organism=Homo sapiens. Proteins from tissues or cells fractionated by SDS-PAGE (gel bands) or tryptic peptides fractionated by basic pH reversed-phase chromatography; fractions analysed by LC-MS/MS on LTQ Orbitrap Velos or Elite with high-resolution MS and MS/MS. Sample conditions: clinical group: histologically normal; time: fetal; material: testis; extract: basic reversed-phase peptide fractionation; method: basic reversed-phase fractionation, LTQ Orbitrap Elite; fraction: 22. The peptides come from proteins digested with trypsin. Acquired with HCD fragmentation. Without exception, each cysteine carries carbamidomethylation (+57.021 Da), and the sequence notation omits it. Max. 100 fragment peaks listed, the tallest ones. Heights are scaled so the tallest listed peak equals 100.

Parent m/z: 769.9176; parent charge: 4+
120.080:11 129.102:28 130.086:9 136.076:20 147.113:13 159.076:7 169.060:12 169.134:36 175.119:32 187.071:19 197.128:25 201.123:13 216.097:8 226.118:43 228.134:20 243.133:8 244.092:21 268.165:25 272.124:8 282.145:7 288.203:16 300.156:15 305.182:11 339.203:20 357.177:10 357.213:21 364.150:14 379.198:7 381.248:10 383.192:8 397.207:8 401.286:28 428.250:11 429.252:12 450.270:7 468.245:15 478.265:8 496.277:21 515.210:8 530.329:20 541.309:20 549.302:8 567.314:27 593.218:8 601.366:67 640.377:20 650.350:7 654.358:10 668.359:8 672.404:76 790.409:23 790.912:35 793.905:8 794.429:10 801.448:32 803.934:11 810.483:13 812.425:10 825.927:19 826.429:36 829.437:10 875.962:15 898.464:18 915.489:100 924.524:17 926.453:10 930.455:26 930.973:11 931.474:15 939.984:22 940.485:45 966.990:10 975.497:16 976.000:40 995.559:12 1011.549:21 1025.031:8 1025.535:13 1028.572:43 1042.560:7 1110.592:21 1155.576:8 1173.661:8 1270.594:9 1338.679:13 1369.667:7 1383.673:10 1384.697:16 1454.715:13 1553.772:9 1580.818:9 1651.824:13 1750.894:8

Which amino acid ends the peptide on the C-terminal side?
It is arginine (R).

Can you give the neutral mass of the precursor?
Computed: 3075.641 Da. Method: (m/z − 1.00728) × 4.

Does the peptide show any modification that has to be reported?
Yes. Mods: deamidation on Q26.

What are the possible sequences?
1. EGLPVALDKHILGFDTGDAVLNEAAQ(deam)ILR (99%)

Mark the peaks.
120.080 → imm. F
159.076 → a2
169.060 → b2-H2O
169.134 → internal PV-CO
175.119 → y1
187.071 → b2
197.128 → internal PV
216.097 → internal NE-CO
228.134 → internal LN
243.133 → internal Q(deam)I
244.092 → internal NE
268.165 → internal GLP
272.124 → internal EAA
282.145 → b3-H2O
288.203 → y2
300.156 → b3
357.177 → internal LNE
357.213 → internal LDK
364.150 → internal FDT
379.198 → b4-H2O
381.248 → internal LPVA
397.207 → b4
401.286 → y3
428.250 → internal ALDK
478.265 → b5-H2O
496.277 → b5
530.329 → y4
549.302 → b6-H2O
567.314 → b6
601.366 → y5
672.404 → y6
793.905 → y15 2+
794.429 → b15-H2O 2+
801.448 → y7
898.464 → y8-NH3
915.489 → y8
930.973 → b18-H2O 2+
931.474 → b18-NH3 2+
939.984 → b18 2+
940.485 → b18 2+ iso1
966.990 → b19-NH3 2+
975.497 → b19 2+
1011.549 → y9-NH3
1025.031 → b20 2+
1025.535 → b20 2+ iso1
1028.572 → y9
1042.560 → b10-H2O
1173.661 → b11
1338.679 → b26 2+

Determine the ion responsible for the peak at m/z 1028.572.
That's y9 at m/z 1028.572, in other words the last 9 residues (LNEAAQILR), charge 1+.

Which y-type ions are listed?
y1, y2, y3, y4, y5, y6, y7, y8, y9 and y15.